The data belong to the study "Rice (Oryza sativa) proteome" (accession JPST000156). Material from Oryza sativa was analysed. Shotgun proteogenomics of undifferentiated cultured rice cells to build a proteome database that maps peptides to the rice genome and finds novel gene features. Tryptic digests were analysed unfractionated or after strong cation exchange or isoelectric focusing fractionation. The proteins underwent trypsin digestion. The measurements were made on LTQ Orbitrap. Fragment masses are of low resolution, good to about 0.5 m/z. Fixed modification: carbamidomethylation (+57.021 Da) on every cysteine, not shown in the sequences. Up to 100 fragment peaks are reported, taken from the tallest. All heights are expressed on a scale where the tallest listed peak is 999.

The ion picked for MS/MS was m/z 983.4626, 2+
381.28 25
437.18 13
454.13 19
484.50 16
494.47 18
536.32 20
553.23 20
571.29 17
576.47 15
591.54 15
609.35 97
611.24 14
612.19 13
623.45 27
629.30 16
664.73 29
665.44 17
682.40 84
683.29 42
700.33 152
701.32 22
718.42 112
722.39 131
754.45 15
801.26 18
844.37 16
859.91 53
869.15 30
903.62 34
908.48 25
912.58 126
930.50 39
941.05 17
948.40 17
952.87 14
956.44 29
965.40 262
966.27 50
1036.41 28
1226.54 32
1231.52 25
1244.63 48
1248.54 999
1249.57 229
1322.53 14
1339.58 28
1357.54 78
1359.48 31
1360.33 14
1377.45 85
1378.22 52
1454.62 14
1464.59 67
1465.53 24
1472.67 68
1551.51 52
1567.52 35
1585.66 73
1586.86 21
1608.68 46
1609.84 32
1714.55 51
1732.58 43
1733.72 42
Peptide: AASQGSSEPDAGWLDLFSK
Reliability: 99%
Not ruled out: none
Calculated mass: 1964.9116 Da
Precursor error: -0.5 ppm
Residues whose order the peaks leave open: P9-D10, S18-K19
Ions assigned: 381.28 is y_3; 609.35 is y_5; 700.33 is b_8-H2O; 718.42 is b_8; 722.39 is y_6; 859.91 is y_16-H2O²⁺; 869.15 is y_16²⁺; 908.48 is y_7; 912.58 is y_17²⁺; 930.50 is b_10; 965.40 is y_8; 966.27 is y_8 13C; 1036.41 is y_9; 1226.54 is b_13-H2O; 1231.52 is y_11-NH3; 1244.63 is b_13; 1248.54 is y_11; 1249.57 is y_11 13C; 1339.58 is b_14-H2O; 1357.54 is b_14; 1359.48 is y_12-H2O; 1360.33 is y_12-H2O 13C; 1377.45 is y_12; 1464.59 is y_13; 1465.53 is y_13 13C; 1472.67 is b_15; 1551.51 is y_14; 1567.52 is b_16-H2O; 1585.66 is b_16; 1586.86 is b_16 13C; 1608.68 is y_15; 1609.84 is y_15 13C; 1714.55 is b_17-H2O; 1732.58 is b_17; 1733.72 is b_17 13C